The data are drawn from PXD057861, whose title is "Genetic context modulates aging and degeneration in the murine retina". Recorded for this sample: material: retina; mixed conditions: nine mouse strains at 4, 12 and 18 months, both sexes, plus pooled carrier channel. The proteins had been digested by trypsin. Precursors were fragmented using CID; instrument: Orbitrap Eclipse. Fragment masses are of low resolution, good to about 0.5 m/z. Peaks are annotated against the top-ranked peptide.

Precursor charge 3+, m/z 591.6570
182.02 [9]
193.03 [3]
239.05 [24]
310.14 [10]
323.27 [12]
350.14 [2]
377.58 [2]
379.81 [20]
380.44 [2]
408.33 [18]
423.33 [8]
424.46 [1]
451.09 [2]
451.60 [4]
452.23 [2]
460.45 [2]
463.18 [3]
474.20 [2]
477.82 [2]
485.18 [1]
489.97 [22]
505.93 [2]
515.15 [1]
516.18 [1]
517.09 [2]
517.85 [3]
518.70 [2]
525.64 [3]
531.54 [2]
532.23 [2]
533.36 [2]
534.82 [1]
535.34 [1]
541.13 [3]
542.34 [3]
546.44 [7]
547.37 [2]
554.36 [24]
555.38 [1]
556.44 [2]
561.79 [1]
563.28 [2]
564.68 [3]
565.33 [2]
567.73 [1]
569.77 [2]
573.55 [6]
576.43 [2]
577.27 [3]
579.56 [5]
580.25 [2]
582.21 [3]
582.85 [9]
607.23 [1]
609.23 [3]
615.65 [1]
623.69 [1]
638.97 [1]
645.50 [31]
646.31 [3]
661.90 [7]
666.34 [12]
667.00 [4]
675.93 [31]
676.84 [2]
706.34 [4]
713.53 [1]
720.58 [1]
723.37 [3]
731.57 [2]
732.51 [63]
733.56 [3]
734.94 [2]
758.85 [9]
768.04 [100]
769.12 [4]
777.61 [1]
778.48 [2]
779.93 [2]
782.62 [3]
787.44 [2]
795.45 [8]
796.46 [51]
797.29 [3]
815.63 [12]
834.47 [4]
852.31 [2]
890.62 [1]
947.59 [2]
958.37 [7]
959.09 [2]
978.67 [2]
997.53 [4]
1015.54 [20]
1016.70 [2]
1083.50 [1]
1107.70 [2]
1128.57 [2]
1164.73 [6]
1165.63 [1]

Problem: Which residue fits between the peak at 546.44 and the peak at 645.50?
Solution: Spacing 99.06 -> valine (V), residue mass 99.07.

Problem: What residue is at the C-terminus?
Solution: Tyrosine, Y.

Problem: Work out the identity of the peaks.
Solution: 182.02 is y1 +Y; 239.05 is y2 +G; 310.14 is y3 +A; 423.33 is y4 +L; 666.34 is y6 +GW; 795.45 is y7 +E; 1015.54 is y9 +GY; 1128.57 is y10 +L; 546.44 is b3 +(+304.21)-GAL; 645.50 is b4 +V; 323.27 is b4++; 379.81 is b5++ +L; 815.63 is b6 +G; 408.33 is b6++; 978.67 is b7 +Y; 489.97 is b7++; 1107.70 is b8 +E; 554.36 is b8++; 1164.73 is b9 +G; 582.85 is b9++; 675.93 is b10++ +W; 732.51 is b11++ +L; 768.04 is b12++ +A; 796.46 is b13++ +G; 997.53 is y9-H2O; 667.00 is b10-H2O++; 758.85 is b12-H2O++; 424.46 is y4 13C; 547.37 is b3 13C; 646.31 is b4 13C; 1016.70 is y9 13C; 1165.63 is b9 13C

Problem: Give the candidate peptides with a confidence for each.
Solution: (+304.21)-GALVLGYEGWLAGY, probability 0.99

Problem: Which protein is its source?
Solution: Non-selective voltage-gated ion channel VDAC1 (Vdac1, Q60932), residues 153 to 166.

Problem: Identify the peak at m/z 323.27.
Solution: The identity of the m/z 323.27 peak is b4++: the first 4 residues (GALV), charge 2+.

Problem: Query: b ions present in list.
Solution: b3, b4, b5, b6, b7, b8, b9, b10, b11, b12 and b13.

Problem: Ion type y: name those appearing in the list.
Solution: y1, y2, y3, y4, y6, y7, y9 and y10.